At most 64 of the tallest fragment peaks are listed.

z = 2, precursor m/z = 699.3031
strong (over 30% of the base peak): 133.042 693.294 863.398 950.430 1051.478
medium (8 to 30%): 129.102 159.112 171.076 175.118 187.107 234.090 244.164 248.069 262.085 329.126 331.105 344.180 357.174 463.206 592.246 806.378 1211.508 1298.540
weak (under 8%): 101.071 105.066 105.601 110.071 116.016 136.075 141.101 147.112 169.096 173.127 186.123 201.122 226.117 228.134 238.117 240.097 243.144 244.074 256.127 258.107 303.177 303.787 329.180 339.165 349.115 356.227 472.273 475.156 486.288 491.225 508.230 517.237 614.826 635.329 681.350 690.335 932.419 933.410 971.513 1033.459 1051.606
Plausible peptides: {"VSC(cam)TSGLTEC(cam)QR": "good, 90%"}
Chemical formula: C53H92N18O22S2; Monoisotopic mass: 1396.6075 Da; Precursor mass error: -11.3 ppm; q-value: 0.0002; Measured neutral mass: 1396.592 Da; Termini: one end was not made by the enzyme
Fragment matches:
ion	m/z
y1+	175.118
y2+	303.177
y3+	463.206
y5+	693.294
y7+	863.398
y8+	950.430
y9+	1051.478
y10+	1211.508
y11+	1298.540
b2+	187.107
y8-H2O+	932.419
y8-NH3+	933.410
y9-H2O+	1033.459
y9-H2O++	517.237
b2-H2O+	169.096
b3-H2O+	329.126
a2+	159.112
int(C(cam)T-CO)	234.090
int(C(cam)T-H2O)	244.074
int(SC(cam))	248.069
int(C(cam)T)	262.085
int(SC(cam)T-H2O)	331.105
int(LTE)	344.180
int(SC(cam)T)	349.115
immonium Q	101.071
immonium C(cam)	133.042

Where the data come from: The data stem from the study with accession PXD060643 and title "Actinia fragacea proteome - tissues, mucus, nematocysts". The origin of the sample is Actinia fragacea. Digestion protease: trypsin. Acquisition details: instrument Q Exactive HF, fragmentation HCD.